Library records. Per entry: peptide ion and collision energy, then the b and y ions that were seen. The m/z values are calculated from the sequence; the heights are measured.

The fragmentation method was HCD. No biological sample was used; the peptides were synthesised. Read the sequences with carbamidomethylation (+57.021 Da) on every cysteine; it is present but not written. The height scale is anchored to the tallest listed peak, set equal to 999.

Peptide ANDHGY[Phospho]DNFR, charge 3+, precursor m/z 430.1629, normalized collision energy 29
175.119;999 <y1>
186.087;140 <b2>
322.187;270 <y2>
436.230;270 <y3>
494.687;609 <y7²⁺>
495.195;290 <b5>
551.257;130 <y4>
552.201;220 <y8²⁺>
609.222;509 <y9²⁺>
794.287;100 <y5>
851.308;589 <y6>

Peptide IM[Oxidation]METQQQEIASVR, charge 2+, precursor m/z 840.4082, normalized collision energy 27
175.119;220 <y1>
261.127;779 <b2>
274.187;100 <y2>
361.219;410 <y3>
392.167;270 <b3>
432.257;549 <y4>
521.210;250 <b4>
545.341;270 <y5>
580.307;40 <y10²⁺>
622.258;80 <b5>
644.828;10 <y11²⁺>
674.383;290 <y6>
710.348;130 <y12²⁺>
750.316;90 <b6>
783.866;120 <y13²⁺>
802.442;450 <y7>
878.375;80 <b7>
930.500;509 <y8>
1006.433;50 <b8>
1058.559;420 <y9>
1135.476;100 <b9>
1159.607;779 <y10>
1248.560;70 <b10>
1288.649;420 <y11>
1319.597;40 <b11>
1419.690;999 <y12>

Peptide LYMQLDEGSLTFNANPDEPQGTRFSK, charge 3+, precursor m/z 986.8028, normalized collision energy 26
147.113;143 <y1>
277.155;904 <b2>
381.213;95 <y3>
408.195;143 <b3>
460.751;190 <y8²⁺>
525.272;95 <y9²⁺>
536.254;238 <b4>
537.314;95 <y4>
631.312;238 <y11²⁺>
649.338;143 <b5>
695.383;143 <y6>
764.365;95 <b6>
780.874;238 <y14²⁺>
823.442;95 <y7>
854.408;238 <y15²⁺>
904.932;285 <y16²⁺>
920.495;523 <y8>
961.474;190 <y17²⁺>
1004.990;143 <y18²⁺>
1033.500;619 <y19²⁺>
1049.537;333 <y9>
1098.022;333 <y20²⁺>
1155.535;999 <y21²⁺>
1212.077;809 <y22²⁺>
1261.617;809 <y11>
1276.107;333 <y23²⁺>
1341.627;523 <y24²⁺>
1375.660;238 <y12>
1446.697;95 <y13>
1560.740;95 <y14>

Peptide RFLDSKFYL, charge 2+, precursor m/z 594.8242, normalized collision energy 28
132.102;60 <y1>
295.165;819 <y2>
374.211;70 <b6²⁺>
417.261;50 <b3>
442.234;70 <y3>
447.745;450 <b7²⁺>
529.277;999 <b8²⁺>
532.288;559 <b4>
570.329;30 <y4>
619.320;230 <b5>
657.361;120 <y5>
747.415;819 <b6>
894.483;769 <b7>
1057.547;40 <b8>

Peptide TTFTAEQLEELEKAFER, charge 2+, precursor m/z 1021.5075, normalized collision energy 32
175.119;40 <y1>
203.103;20 <b2>
451.230;30 <y3>
522.267;40 <y4>
650.362;30 <y5>
760.883;10 <y12²⁺>
779.405;40 <y6>
796.396;30 <b14²⁺>
846.926;30 <y14²⁺>
892.489;40 <y7>
920.460;40 <y15²⁺>
1021.531;999 <y8>
1150.574;100 <y9>
1263.658;90 <y10>
1391.717;60 <y11>
1520.759;70 <y12>
1591.796;50 <y13>
1692.844;30 <y14>

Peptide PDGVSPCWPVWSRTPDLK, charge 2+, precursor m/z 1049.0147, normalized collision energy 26
147.113;60 <y1>
213.087;70 <b2>
260.197;340 <y2>
270.108;110 <b3>
369.177;190 <b4>
456.209;330 <b5>
472.277;170 <y4>
553.262;70 <b6>
713.292;100 <b7>
729.425;70 <y6>
813.380;50 <b14²⁺>
816.457;200 <y7>
821.414;460 <y13²⁺>
864.930;420 <y14²⁺>
899.372;260 <b8>
919.420;719 <b16²⁺>
942.975;999 <y16²⁺>
975.962;210 <b17²⁺>
1000.488;130 <y17²⁺>
1002.537;170 <y8>
1095.493;110 <b10>
1198.658;849 <y10>
1281.572;60 <b11>
1384.737;100 <y11>
1524.705;50 <b13>
1544.768;40 <y12>
1625.753;170 <b14>
1641.821;569 <y13>
1728.853;200 <y14>
1837.833;130 <b16>

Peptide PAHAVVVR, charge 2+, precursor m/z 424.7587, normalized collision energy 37
169.097;60 <b2>
175.119;709 <y1>
274.187;40 <y2>
306.156;80 <b3>
340.714;400 <y6²⁺>
373.256;110 <y3>
376.232;60 <y7²⁺>
377.193;30 <b4>
472.324;400 <y4>
476.262;30 <b5>
543.361;999 <y5>
575.330;20 <b6>
680.420;220 <y6>
751.457;170 <y7>

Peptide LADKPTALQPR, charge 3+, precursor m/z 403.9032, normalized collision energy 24
136.589;10 <y2²⁺>
175.119;40 <y1>
185.128;140 <b2>
257.161;30 <y4²⁺>
272.172;310 <y2>
300.155;10 <b3>
349.198;20 <b7²⁺>
391.730;230 <y7²⁺>
400.230;260 <y3>
455.777;200 <y8²⁺>
513.291;210 <y9²⁺>
513.314;60 <y4>
548.809;999 <y10²⁺>
584.352;100 <y5>
626.351;30 <b6>
685.399;80 <y6>
697.388;190 <b7>
782.452;759 <y7>
810.472;50 <b8>

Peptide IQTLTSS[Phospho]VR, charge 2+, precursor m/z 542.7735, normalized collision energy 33
175.119;609 <y1>
242.150;999 <b2>
274.187;450 <y2>
343.198;350 <b3>
441.186;70 <y3>
528.218;130 <y4>
629.265;330 <y5>
742.349;260 <y6>
843.397;749 <y7>

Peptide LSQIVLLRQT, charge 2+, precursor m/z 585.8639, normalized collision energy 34
120.066;30 <y1>
201.123;90 <b2>
248.124;30 <y2>
329.182;330 <b3>
404.225;230 <y3>
442.266;100 <b4>
517.309;340 <y4>
541.334;50 <b5>
630.393;629 <y5>
654.419;20 <b6>
729.462;999 <y6>
842.546;529 <y7>
923.604;40 <b8>
970.604;130 <y8>
1057.636;150 <y9>

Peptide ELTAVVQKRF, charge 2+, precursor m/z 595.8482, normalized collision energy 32
166.086;170 <y1>
243.134;220 <b2>
322.187;90 <y2>
344.182;140 <b3>
388.742;150 <y6²⁺>
415.219;110 <b4>
424.261;160 <y7²⁺>
450.282;130 <y3>
474.785;460 <y8²⁺>
513.309;90 <b9²⁺>
531.327;70 <y9²⁺>
578.341;400 <y4>
677.409;999 <y5>
776.478;639 <y6>
847.515;559 <y7>
948.562;929 <y8>

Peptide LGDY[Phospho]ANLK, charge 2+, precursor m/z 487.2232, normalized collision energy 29
147.113;60 <y1>
171.113;90 <b2>
260.197;30 <y2>
286.140;20 <b3>
374.240;50 <y3>
402.170;30 <y6²⁺>
430.681;140 <y7²⁺>
445.277;50 <y4>
529.169;20 <b4>
600.207;10 <b5>
688.307;110 <y5>
714.249;80 <b6>
803.333;260 <y6>
827.333;10 <b7>
860.355;999 <y7>

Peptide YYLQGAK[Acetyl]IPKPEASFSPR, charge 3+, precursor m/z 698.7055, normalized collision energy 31
175.119;30 <y1>
272.172;30 <y2>
327.134;350 <b2>
440.218;40 <b3>
445.722;30 <y8²⁺>
558.296;150 <y10²⁺>
593.304;20 <y5>
614.838;120 <y11²⁺>
664.341;40 <y6>
699.891;80 <y12²⁺>
735.409;80 <y13²⁺>
763.920;679 <y14²⁺>
827.949;270 <y15²⁺>
884.491;380 <y16²⁺>
890.437;420 <y8>
966.023;40 <y17²⁺>
1018.532;30 <y9>
1115.584;999 <y10>
1228.668;120 <y11>

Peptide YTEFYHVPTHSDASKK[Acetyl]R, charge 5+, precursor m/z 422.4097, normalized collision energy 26
175.119;100 <y1>
265.118;50 <b2>
280.679;40 <y4²⁺>
316.198;400 <y5²⁺>
324.174;60 <y8³⁺>
373.711;40 <y6²⁺>
390.207;380 <y10³⁺>
417.227;380 <y7²⁺>
423.230;100 <y11³⁺>
468.916;470 <y12³⁺>
485.757;440 <y8²⁺>
523.271;240 <y13³⁺>
536.281;220 <y9²⁺>
560.352;100 <y4>
572.294;679 <y14³⁺>
584.807;999 <y10²⁺>
615.308;270 <y15³⁺>
631.389;120 <y5>
634.341;360 <y11²⁺>
702.871;130 <y12²⁺>
746.416;110 <y6>
833.448;170 <y7>